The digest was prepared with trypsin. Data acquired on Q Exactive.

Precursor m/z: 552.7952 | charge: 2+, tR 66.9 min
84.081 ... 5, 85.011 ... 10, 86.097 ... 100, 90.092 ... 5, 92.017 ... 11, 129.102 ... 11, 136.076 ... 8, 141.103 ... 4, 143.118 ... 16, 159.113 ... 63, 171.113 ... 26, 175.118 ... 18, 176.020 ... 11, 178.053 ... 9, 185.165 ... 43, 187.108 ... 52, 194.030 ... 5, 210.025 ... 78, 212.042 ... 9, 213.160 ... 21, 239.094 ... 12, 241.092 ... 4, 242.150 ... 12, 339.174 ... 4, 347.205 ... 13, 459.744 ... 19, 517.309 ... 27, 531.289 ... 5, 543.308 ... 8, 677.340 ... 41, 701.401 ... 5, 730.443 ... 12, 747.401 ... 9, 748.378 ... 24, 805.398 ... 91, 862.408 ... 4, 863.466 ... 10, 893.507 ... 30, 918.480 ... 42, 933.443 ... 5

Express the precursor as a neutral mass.
Neutral mass = 2 × (m/z − 1.00728) = 1103.576 Da.

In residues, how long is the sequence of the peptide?
11 residues long.

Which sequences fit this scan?
  SVLGAC(cam)GIATR	confident

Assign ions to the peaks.
175.118 is y1+, 347.205 is y3+, 517.309 is y5+, 677.340 is y6+, 339.174 is y6++, 748.378 is y7+, 805.398 is y8+, 918.480 is y9+, 459.744 is y9++, 187.108 is b2+, 159.113 is a2+, 143.118 is int(LG-CO), 171.113 is int(LG), 185.165 is int(VL-CO), 213.160 is int(VL), 242.150 is int(LGA), 86.097 is immonium L/I

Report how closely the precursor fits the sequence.
A theoretical m/z of 552.7951 puts the error at +0.1 ppm.